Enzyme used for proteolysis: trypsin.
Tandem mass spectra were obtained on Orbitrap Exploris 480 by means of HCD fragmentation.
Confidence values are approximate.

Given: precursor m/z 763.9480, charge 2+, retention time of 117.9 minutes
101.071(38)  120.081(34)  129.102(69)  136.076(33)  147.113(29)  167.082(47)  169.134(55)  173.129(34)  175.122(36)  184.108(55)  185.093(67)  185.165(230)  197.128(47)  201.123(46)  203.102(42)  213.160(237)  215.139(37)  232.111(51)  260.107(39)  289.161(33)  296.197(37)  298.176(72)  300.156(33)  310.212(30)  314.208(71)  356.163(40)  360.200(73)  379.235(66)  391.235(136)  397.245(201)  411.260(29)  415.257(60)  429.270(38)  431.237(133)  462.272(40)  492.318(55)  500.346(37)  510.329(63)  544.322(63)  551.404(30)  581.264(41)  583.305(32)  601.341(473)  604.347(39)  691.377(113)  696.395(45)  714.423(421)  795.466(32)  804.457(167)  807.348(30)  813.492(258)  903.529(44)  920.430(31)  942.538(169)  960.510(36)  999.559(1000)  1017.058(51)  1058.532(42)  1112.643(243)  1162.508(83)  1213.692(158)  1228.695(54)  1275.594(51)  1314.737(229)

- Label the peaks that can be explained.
  175.122 [y1], 289.161 [y2], 360.200 [y3], 431.237 [y4], 544.322 [y5], 601.341 [y6], 714.423 [y7], 813.492 [y8], 942.538 [y9], 999.559 [y10], 1112.643 [y11], 1213.692 [y12], 1314.737 [y13], 213.160 [b2], 314.208 [b3], 415.257 [b4], 296.197 [b3-H2O], 397.245 [b4-H2O], 510.329 [b5-H2O], 696.395 [b7-H2O], 795.466 [b8-H2O], 185.165 [a2], 173.129 [int VT-CO], 185.093 [int TT-H2O], 197.128 [int TL-H2O], 201.123 [int VT], 203.102 [int TT], 215.139 [int TL], 300.156 [int LGE]

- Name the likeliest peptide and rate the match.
  LVTTLGEVLGLAANR (firm)
Likely co-fragmented peptide: QMLADTEFKDLPVLSAAAPFK, charge 3, m/z 764.74; its peaks: 147.113 [y1], 260.107 [b2], 391.235 [y3], 462.272 [y4], 604.347 [y6], 691.377 [y7], 804.457 [y8], 903.529 [y9], 1228.695 [y12]